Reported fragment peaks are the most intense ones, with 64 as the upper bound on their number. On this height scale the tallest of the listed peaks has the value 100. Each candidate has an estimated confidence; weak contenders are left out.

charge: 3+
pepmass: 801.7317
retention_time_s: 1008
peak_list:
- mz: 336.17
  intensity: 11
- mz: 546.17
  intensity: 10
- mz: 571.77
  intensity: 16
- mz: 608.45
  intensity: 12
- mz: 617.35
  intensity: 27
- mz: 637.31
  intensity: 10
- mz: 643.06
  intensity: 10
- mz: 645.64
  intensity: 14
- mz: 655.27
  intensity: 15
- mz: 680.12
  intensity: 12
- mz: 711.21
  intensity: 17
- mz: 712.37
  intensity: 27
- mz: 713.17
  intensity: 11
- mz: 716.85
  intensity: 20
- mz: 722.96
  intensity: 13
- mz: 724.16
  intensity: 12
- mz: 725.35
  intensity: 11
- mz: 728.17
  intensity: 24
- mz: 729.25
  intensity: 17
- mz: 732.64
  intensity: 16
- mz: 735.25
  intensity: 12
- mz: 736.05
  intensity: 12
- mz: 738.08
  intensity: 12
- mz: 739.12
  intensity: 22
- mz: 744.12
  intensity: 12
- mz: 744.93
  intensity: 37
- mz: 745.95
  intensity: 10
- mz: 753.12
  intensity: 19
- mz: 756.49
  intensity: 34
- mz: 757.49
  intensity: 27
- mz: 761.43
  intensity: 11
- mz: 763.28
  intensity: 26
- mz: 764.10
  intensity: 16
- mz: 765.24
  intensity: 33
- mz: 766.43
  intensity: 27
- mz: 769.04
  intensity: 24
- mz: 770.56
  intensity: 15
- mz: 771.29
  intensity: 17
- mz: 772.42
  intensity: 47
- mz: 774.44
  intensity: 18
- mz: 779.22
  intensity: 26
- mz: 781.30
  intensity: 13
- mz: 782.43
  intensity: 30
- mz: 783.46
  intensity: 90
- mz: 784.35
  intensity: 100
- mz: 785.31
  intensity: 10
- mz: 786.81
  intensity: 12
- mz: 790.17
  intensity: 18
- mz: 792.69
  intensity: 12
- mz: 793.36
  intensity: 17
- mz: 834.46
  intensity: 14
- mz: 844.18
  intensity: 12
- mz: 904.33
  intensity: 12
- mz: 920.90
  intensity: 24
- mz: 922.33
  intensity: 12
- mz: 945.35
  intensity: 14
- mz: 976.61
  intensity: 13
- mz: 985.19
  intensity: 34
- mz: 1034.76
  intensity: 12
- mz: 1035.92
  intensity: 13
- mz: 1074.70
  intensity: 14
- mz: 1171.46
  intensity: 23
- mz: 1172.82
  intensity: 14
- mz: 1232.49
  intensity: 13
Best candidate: DGYVEVSGKHEEKQQEGGIVSK
Match probability: 90%
Mods: none
Elemental formula: C102H163N29O38
Calculated mass: 2402.1714 Da
Error: +0.8 ppm
Share of listed intensity explained: 9%
Backbone bonds with an ion: 6 of 21
From protein: Heat shock protein beta-8 (Hspb8, Q9JK92)
Position in protein: 116-137
Species: Mus musculus
Neutral mass: 2402.173 Da
Ion assignments:
  985.19 y18^2+
  945.35 y9
  1035.92 b19^2+
  1034.76 y19^2+
  735.25 y13^2+
  922.33 b16^2+
  336.17 b3
  546.17 b5-H2O or y15-H2O^3+

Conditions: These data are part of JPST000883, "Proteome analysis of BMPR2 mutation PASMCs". Source species: Mus musculus. Experimental condition: material: pulmonary artery smooth muscle cells; treatment: hypoxia. Protease for the digest: trypsin. Measurements were performed with Orbitrap Fusion ETD as the instrument. Fragment tolerance: 0.5 m/z.